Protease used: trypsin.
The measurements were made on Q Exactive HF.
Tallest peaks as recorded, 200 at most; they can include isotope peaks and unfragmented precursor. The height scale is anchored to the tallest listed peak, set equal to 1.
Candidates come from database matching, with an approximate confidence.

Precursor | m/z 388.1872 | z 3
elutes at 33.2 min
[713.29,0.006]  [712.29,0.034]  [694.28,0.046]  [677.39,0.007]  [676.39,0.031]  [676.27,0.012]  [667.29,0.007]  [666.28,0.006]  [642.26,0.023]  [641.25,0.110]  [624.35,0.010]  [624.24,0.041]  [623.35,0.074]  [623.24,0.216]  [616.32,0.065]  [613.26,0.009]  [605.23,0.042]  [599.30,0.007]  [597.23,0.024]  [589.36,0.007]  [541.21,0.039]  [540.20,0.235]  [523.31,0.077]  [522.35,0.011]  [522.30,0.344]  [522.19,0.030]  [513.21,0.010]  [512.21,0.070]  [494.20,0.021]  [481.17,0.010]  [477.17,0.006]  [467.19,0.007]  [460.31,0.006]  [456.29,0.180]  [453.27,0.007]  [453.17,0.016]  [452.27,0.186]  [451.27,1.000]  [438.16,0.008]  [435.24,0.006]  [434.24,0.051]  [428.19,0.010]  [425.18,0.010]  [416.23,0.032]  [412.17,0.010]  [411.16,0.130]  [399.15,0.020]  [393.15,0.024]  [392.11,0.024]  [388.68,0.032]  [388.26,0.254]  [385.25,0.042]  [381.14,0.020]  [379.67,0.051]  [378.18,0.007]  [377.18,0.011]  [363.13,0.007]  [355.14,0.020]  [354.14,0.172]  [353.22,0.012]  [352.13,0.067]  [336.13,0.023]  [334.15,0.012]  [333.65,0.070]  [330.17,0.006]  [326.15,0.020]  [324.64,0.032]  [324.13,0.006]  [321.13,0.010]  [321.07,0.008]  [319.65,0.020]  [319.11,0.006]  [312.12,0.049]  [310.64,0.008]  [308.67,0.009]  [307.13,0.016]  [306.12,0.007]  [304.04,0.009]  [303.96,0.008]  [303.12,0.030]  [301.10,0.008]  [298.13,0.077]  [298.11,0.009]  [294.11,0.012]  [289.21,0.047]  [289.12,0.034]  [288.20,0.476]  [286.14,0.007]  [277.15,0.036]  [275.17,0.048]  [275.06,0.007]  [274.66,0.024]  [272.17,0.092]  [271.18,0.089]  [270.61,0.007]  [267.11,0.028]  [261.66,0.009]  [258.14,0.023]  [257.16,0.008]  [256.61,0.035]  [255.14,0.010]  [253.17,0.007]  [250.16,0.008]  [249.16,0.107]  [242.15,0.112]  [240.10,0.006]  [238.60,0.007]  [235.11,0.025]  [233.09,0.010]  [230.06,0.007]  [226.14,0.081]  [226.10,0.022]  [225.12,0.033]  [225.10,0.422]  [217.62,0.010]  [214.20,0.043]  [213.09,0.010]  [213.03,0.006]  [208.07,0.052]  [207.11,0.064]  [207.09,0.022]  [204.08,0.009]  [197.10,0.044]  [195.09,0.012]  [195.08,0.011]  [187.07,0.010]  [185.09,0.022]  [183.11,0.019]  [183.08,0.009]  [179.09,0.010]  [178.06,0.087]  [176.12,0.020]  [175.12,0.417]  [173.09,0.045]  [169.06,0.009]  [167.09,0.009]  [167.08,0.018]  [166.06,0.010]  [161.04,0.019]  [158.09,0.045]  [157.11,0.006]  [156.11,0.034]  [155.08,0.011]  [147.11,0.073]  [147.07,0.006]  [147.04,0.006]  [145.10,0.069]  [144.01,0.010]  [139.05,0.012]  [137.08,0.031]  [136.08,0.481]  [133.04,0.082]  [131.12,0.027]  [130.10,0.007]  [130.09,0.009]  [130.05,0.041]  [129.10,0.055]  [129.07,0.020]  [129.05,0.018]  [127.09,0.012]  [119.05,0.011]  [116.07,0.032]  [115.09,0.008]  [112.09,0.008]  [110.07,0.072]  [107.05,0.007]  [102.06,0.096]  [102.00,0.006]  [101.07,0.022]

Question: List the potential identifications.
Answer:
1) SHEGETAYIR	0.99

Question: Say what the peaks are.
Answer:
* 175.12 = y1
* 288.20 = y2
* 451.27 = y3
* 226.14 = y3++
* 522.30 = y4
* 261.66 = y4++
* 623.35 = y5
* 225.10 = b2
* 354.14 = b3
* 411.16 = b4
* 540.20 = b5
* 270.61 = b5++
* 641.25 = b6
* 321.13 = b6++
* 712.29 = b7
* 157.11 = y1-H2O
* 158.09 = y1-NH3
* 271.18 = y2-NH3
* 434.24 = y3-NH3
* 217.62 = y3-NH3++
* 207.09 = b2-H2O
* 336.13 = b3-H2O
* 393.15 = b4-H2O
* 522.19 = b5-H2O
* 623.24 = b6-H2O
* 312.12 = b6-H2O++
* 694.28 = b7-H2O
* 197.10 = a2
* 326.15 = a3
* 512.21 = a5
* 613.26 = a6
* 145.10 = TA-CO internal
* 155.08 = TA-H2O internal
* 169.06 = EG-H2O internal
* 173.09 = TA internal
* 187.07 = EG internal
* 207.11 = AY-CO internal
* 235.11 = AY internal
* 249.16 = YI-CO internal
* 267.11 = HE internal
* 277.15 = YI internal
* 306.12 = HEG-H2O internal
* 324.13 = HEG internal
* 453.17 = HEGE internal
* 102.06 = Imm-E
* 110.07 = Imm-H
* 112.09 = Imm-R-NH3
* 136.08 = Imm-Y
* 137.08 = Imm-Y isotope
* 176.12 = y1 isotope
* 226.10 = b2 isotope
* 250.16 = YI-CO internal isotope
* 289.21 = y2 isotope
* 355.14 = b3 isotope
* 412.17 = b4 isotope
* 435.24 = y3-NH3 isotope
* 452.27 = y3 isotope
* 453.27 = y3 2nd isotope
* 513.21 = a5 isotope
* 523.31 = y4 isotope
* 541.21 = b5 isotope
* 624.24 = b6-H2O isotope
* 624.35 = y5 isotope
* 642.26 = b6 isotope
* 713.29 = b7 isotope

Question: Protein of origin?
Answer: Serine/arginine-rich splicing factor 1 (Srsf1, Q6PDM2), residues 182 to 191.